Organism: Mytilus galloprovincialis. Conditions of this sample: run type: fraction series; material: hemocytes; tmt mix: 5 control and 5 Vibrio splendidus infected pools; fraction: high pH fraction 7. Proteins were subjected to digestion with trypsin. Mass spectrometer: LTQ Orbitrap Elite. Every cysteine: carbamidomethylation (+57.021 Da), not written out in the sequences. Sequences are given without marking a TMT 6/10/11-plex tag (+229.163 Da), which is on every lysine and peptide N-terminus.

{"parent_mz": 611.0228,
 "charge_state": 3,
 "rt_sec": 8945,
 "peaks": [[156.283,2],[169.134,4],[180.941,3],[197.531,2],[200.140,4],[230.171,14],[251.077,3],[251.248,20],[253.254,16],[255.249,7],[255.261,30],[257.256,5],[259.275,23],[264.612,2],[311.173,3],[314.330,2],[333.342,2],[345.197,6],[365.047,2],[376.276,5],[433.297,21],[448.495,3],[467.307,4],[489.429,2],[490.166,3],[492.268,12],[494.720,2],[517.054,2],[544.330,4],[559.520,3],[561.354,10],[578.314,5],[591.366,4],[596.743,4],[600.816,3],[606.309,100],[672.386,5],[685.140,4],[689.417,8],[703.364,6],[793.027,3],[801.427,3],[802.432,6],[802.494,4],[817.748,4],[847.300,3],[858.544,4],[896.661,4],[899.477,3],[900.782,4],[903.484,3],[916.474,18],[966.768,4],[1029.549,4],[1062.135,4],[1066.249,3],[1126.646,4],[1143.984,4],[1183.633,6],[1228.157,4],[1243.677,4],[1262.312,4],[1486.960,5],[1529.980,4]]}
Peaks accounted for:
- 376.28: y_1 +K
- 433.30: y_2 +G
- 561.35: y_3 +Q
- 689.42: y_4 +Q
- 802.49: y_5 +L
- 345.20: b_1 +D
- 492.27: b_2 +F
- 606.31: b_3 +N
- 703.36: b_4 +P
- 802.43: b_5 +V
- 916.47: b_6 +N
- 1029.55: b_7 +I
- 544.33: y_3-NH3
- 672.39: y_4-NH3
- 578.31: a_3
- 311.17: int NPV
- 230.17: tag ion
Sequence: DFNPVNILQQGK (0.99)
PTMs: only the fixed ones | Calculated mass: 1830.0405 Da | Mass error: +3.3 ppm | Intensity explained: 49% | Cleavages seen: 11 of 11 | Protein: Transglutaminase-like domain-containing protein (MGAL_10B086807, A0A8B6H439) | Species: Mytilus galloprovincialis | Precursor neutral mass: 1830.047 Da | Order not shown by the fragments: none